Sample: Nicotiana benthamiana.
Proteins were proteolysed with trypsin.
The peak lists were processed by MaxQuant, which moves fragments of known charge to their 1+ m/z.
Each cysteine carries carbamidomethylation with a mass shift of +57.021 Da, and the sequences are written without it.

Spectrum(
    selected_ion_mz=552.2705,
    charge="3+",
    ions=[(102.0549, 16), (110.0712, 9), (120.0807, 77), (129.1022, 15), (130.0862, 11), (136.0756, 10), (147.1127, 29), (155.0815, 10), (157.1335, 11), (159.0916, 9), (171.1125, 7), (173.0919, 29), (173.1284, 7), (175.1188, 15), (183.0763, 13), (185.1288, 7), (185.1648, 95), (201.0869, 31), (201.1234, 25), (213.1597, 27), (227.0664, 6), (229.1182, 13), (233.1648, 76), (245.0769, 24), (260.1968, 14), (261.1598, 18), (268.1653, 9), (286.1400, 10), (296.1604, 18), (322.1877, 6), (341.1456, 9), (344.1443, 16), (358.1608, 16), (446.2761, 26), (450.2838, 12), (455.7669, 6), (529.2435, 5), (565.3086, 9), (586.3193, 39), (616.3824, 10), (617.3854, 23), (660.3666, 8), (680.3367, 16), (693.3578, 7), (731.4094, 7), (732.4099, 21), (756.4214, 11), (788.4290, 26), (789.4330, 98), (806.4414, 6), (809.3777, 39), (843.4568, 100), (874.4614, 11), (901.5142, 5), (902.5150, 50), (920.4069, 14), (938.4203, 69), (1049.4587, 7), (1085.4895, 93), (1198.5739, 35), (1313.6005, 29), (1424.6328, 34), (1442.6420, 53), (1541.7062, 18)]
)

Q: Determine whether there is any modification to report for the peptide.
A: No reportable modification.

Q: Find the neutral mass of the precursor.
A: Applying (m/z − 1.00728) × 3 yields 1653.790 Da.

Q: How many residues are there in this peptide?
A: The peptide is 13 residues long.

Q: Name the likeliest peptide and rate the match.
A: LVEDLFEEDDKFR (99%)

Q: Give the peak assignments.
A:
  102.0549 immonium E
  120.0807 immonium F
  175.1188 y1
  185.1648 a2
  201.1234 int VE-CO
  213.1597 b2
  227.0664 int ED-H2O
  229.1182 int VE
  233.1648 int LF-CO
  245.0769 int ED
  261.1598 int LF
  322.1877 y2
  344.1443 int VED
  358.1608 int EDL
  450.2838 y3
  565.3086 y4
  680.3367 y5
  809.3777 y6
  920.4069 y7-H2O
  938.4203 y7
  1085.4895 y8
  1198.5739 y9
  1313.6005 y10
  1424.6328 y11-H2O
  1442.6420 y11
  1541.7062 y12

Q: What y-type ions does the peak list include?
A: y1, y2, y3, y4, y5, y6, y7, y8, y9, y10, y11 and y12.

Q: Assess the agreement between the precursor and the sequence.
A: Using the theoretical m/z of 552.2701, one obtains an error of +0.6 ppm.

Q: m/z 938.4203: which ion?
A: m/z 938.4203 is due to y7, that is, the last 7 residues (EEDDKFR), charge 1+.